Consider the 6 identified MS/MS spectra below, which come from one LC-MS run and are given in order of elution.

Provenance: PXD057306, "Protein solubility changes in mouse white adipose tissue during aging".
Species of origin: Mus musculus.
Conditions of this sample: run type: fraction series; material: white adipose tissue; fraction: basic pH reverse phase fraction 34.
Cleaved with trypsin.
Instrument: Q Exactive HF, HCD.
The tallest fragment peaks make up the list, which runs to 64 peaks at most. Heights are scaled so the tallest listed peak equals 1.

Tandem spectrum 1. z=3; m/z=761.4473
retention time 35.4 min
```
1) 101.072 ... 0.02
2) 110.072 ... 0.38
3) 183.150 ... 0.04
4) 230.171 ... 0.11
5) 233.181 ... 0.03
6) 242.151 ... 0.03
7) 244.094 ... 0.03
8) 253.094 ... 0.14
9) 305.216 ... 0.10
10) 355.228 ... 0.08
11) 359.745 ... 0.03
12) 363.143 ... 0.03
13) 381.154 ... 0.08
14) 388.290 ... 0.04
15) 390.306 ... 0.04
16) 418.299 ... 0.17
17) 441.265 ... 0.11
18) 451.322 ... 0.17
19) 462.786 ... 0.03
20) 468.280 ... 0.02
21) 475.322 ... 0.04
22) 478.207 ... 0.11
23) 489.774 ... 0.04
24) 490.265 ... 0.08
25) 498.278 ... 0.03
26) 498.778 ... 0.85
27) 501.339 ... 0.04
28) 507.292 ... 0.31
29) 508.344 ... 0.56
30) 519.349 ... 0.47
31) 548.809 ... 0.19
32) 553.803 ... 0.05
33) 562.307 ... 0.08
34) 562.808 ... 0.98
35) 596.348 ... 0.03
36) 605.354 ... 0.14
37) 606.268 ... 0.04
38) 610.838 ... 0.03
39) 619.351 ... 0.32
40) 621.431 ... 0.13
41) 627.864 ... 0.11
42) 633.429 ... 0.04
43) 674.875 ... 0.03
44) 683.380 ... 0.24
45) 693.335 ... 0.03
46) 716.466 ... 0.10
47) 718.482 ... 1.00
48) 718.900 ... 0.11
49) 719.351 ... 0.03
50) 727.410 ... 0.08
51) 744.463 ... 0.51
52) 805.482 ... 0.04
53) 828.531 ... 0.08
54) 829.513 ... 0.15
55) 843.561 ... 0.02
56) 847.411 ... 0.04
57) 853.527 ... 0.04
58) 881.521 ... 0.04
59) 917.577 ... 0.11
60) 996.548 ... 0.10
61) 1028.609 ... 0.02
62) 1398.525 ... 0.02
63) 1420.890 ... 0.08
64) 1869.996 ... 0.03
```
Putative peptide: (tmtpro)-LTPQHDQIQAQPLGK(tmtpro) (confidence 99%)
Interpreted peaks: imm. Q = 101.072; imm. H = 110.072; internal QI = 242.151; internal DQ = 244.094; internal HD = 253.094; intact tag = 305.216; y(4)++ = 359.745; internal QHD = 381.154; a(1) = 390.306; b(1) = 418.299; b(5)++ = 441.265; y(1) = 451.322; internal PQHD = 478.207; b(6)-H2O++ = 489.774; b(6)-NH3++ = 490.265; b(6)++ = 498.778; b(2)-H2O = 501.339; y(2) = 508.344; b(2) = 519.349; b(7)-H2O++ = 553.803; b(7)++ = 562.808; internal PQHDQ = 606.268; b(8)-NH3++ = 610.838; b(8)++ = 619.351; y(3) = 621.431; b(9)++ = 683.380; a(4) = 716.466; y(4) = 718.482; b(10)++ = 718.900; internal PQHDQI = 719.351; b(4) = 744.463; y(5)-NH3 = 829.513; a(5) = 853.527; b(5) = 881.521; y(6) = 917.577; b(6) = 996.548; y(7)-NH3 = 1028.609

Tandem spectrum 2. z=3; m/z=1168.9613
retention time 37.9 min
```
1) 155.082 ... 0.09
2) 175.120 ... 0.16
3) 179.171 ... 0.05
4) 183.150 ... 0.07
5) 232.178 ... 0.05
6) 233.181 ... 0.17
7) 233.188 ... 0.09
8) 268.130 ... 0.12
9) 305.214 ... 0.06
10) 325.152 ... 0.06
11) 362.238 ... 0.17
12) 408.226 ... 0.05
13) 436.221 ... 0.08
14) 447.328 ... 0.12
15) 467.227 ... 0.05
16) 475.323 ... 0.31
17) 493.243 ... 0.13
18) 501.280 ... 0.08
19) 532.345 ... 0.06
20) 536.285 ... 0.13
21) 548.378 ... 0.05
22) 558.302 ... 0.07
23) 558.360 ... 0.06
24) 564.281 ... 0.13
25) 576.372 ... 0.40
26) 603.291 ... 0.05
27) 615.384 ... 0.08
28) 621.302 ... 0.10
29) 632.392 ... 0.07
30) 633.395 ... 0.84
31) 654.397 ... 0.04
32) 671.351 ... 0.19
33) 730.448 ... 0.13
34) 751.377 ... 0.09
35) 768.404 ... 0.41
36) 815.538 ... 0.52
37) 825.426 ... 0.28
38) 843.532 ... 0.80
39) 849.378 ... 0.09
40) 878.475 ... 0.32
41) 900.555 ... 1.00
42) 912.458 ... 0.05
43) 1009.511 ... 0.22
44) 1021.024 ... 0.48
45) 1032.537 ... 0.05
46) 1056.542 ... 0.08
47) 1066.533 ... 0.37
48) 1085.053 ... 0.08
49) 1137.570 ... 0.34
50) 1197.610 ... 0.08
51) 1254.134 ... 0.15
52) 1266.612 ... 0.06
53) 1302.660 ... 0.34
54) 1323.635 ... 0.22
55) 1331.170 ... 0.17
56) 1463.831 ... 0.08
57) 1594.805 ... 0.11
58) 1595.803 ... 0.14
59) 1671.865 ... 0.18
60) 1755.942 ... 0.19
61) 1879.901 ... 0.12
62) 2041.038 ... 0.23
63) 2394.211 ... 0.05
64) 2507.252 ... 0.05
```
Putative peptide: (tmtpro)-GLTGPIGPPGPAGANGEK(tmtpro)GEVGPPGPSGSTGAR (confidence 90%)
Interpreted peaks: internal GP = 155.082; y(1) = 175.120; intact tag = 305.214; b(1) = 362.238; internal PPGPS = 436.221; a(2) = 447.328; b(2) = 475.323; internal PPGPSG = 493.243; a(3) = 548.378; b(3)-H2O = 558.360; b(3) = 576.372; b(4)-H2O = 615.384; b(4) = 633.395; b(5) = 730.448; a(6) = 815.538; b(6) = 843.532; b(7) = 900.555; y(19)-NH3++ = 1021.024; y(20)-NH3++ = 1056.542; y(21)-NH3++ = 1085.053; y(24)-NH3++ = 1197.610; y(19)-NH3 = 2041.038; y(24)-NH3 = 2394.211

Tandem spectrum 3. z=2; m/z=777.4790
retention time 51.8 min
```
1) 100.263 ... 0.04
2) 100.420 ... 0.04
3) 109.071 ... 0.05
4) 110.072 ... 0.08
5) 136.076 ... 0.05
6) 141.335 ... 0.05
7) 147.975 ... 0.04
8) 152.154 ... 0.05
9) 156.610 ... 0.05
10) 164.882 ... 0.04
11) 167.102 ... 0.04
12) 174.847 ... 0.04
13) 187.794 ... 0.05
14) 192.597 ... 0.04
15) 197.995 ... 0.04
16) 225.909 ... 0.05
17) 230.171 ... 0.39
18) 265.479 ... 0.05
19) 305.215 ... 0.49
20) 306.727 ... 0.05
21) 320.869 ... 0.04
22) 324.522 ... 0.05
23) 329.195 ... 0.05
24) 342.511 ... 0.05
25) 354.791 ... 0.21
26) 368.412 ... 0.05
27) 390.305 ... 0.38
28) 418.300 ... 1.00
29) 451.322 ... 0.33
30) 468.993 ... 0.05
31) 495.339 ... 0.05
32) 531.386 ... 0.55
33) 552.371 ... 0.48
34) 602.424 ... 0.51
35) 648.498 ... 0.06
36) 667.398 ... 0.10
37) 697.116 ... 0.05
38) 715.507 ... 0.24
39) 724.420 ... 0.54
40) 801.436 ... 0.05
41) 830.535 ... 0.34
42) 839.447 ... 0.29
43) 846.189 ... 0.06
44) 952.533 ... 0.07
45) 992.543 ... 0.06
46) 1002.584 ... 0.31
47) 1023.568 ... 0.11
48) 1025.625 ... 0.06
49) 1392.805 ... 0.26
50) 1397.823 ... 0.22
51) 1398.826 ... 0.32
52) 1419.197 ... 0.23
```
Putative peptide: (tmtpro)-IIALDGDTK(tmtpro) (confidence 99%)
Interpreted peaks: intact tag = 305.215; a(1) = 390.305; b(1) = 418.300; y(1) = 451.322; b(2) = 531.386; y(2) = 552.371; b(3) = 602.424; y(3) = 667.398; b(4) = 715.507; y(4) = 724.420; b(5) = 830.535; y(5) = 839.447; y(6) = 952.533; b(7) = 1002.584; y(7) = 1023.568

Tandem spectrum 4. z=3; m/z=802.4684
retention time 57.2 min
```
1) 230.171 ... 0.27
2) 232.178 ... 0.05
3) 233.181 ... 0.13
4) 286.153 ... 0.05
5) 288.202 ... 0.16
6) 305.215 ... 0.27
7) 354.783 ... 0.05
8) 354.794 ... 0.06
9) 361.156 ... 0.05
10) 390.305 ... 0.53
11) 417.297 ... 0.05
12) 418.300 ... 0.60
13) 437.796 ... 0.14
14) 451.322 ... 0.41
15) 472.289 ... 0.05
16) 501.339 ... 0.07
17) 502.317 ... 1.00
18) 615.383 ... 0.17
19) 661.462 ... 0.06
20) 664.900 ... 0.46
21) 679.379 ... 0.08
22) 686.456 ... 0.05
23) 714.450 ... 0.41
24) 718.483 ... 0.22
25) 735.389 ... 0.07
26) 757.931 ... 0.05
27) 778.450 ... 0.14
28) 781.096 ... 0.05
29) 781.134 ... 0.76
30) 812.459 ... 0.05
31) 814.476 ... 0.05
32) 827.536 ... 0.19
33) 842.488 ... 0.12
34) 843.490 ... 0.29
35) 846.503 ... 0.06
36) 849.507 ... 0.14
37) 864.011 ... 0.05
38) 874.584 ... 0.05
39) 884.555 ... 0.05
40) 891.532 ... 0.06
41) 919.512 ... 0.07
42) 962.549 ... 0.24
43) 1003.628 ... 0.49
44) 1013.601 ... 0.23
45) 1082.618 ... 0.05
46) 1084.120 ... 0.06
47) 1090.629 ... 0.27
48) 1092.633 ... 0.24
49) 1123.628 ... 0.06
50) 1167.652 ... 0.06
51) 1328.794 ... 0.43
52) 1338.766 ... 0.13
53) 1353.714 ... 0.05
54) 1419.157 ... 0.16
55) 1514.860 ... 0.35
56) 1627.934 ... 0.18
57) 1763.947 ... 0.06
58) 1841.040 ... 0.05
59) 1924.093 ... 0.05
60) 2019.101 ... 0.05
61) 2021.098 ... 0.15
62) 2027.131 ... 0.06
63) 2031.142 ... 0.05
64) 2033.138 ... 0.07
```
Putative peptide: (tmtpro)-IM(ox)NVIGEPIDERGPIK(tmtpro) (confidence 99%)
Interpreted peaks: internal ER = 286.153; intact tag = 305.215; internal M(ox)NV = 361.156; a(1) = 390.305; b(1) = 418.300; y(5)++ = 437.796; y(1) = 451.322; b(2)-CH4SO = 501.339; y(6)++ = 502.317; b(3)-CH4SO = 615.383; y(3) = 661.462; y(9)++ = 664.900; b(3) = 679.379; b(4)-CH4SO = 714.450; y(4) = 718.483; y(11)++ = 757.931; b(4) = 778.450; p-CH4SO+++ = 781.134; y(12)++ = 814.476; b(5)-CH4SO = 827.536; y(13)++ = 864.011; y(5) = 874.584; b(6)-CH4SO = 884.555; b(5) = 891.532; y(6) = 1003.628; b(7)-CH4SO = 1013.601; y(9) = 1328.794; b(10)-CH4SO = 1338.766; y(11) = 1514.860; y(12) = 1627.934; y(14) = 1841.040; y(15)-CH4SO = 1924.093

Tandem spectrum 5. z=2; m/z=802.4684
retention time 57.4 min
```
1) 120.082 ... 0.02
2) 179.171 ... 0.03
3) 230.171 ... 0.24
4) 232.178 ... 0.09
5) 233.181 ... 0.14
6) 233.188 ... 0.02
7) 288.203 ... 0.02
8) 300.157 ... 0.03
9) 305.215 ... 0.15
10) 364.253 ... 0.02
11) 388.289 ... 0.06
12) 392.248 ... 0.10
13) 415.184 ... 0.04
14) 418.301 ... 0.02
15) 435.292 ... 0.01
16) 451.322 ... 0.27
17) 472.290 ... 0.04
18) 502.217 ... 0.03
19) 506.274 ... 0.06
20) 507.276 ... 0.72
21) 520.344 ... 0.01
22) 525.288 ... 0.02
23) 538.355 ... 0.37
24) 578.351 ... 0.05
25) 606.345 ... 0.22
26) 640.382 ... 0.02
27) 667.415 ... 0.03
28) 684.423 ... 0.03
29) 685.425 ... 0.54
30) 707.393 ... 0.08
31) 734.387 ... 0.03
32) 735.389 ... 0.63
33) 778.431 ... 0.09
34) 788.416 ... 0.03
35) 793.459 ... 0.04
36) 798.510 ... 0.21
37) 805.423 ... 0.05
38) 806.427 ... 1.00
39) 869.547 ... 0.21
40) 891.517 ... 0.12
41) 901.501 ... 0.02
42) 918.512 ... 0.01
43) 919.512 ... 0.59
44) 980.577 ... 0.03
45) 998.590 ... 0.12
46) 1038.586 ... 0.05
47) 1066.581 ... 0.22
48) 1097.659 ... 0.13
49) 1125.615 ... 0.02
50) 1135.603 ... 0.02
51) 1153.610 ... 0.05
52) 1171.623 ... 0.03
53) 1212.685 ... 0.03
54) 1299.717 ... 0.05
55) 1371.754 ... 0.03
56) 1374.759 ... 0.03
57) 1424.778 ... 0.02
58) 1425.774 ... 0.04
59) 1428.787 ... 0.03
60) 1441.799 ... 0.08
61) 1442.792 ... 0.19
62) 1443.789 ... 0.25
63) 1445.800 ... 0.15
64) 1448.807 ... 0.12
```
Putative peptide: (tmtpro)-SDVEAIFSK(tmtpro) (confidence 99%)
Interpreted peaks: imm. F = 120.082; internal VEA = 300.157; intact tag = 305.215; a(1) = 364.253; b(1) = 392.248; internal DVEA = 415.184; y(1) = 451.322; b(2) = 507.276; y(2)-H2O = 520.344; y(2) = 538.355; a(3) = 578.351; b(3) = 606.345; y(3)-H2O = 667.415; y(3) = 685.425; a(4) = 707.393; b(4) = 735.389; a(5) = 778.431; b(5)-H2O = 788.416; p-H2O++ = 793.459; y(4) = 798.510; b(5) = 806.427; y(5) = 869.547; a(6) = 891.517; b(6)-H2O = 901.501; b(6) = 919.512; y(6)-H2O = 980.577; y(6) = 998.590; a(7) = 1038.586; b(7) = 1066.581; y(7) = 1097.659; a(8) = 1125.615; b(8)-H2O = 1135.603; b(8) = 1153.610; y(8) = 1212.685

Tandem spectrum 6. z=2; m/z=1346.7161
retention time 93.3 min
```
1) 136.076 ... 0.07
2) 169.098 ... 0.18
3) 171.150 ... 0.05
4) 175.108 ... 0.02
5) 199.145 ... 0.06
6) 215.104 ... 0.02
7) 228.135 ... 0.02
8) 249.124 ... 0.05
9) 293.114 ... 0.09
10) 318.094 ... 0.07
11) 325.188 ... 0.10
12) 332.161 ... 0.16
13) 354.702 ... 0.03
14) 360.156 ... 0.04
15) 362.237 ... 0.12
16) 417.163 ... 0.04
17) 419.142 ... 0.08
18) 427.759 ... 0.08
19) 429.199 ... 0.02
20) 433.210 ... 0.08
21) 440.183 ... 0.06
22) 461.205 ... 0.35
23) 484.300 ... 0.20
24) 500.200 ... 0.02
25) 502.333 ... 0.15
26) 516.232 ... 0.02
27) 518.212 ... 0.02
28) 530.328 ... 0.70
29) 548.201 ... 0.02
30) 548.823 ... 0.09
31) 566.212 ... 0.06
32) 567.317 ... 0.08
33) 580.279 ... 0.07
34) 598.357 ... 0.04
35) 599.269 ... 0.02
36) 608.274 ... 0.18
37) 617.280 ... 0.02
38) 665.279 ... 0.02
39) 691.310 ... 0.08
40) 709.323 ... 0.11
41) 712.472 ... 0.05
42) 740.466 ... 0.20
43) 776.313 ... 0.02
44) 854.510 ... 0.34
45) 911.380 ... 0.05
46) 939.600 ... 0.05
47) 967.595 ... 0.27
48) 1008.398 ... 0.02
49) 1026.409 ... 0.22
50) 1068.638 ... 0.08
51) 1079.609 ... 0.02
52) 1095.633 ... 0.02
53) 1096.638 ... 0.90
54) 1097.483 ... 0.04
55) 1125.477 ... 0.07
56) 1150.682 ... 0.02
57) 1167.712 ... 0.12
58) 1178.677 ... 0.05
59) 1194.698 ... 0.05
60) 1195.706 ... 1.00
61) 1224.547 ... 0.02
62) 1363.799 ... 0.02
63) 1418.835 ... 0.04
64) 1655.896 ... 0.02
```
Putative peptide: (tmtpro)-GPAPLNLEVPAYEFTSDDVVVVG (confidence 90%)
Interpreted peaks: imm. Y = 136.076; internal PA = 169.098; internal VV-CO = 171.150; y(2) = 175.108; internal VV = 199.145; internal DV = 215.104; internal LN = 228.135; internal FT = 249.124; internal YE = 293.114; internal SDD = 318.094; internal PLN = 325.188; internal PAY = 332.161; b(1) = 362.237; internal SDDV = 417.163; internal TSDD = 419.142; internal DDVV = 429.199; internal YEF = 440.183; internal PAYE = 461.205; a(3) = 502.333; b(3) = 530.328; internal PLNLE = 567.317; internal PAYEF = 608.274; internal PAYEFT = 709.323; a(5) = 712.472; b(5) = 740.466; b(6) = 854.510; a(7) = 939.600; b(7) = 967.595; a(8) = 1068.638; b(8)-NH3 = 1079.609; b(8) = 1096.638; a(9) = 1167.712; b(9)-NH3 = 1178.677; b(9) = 1195.706; b(11) = 1363.799; b(13) = 1655.896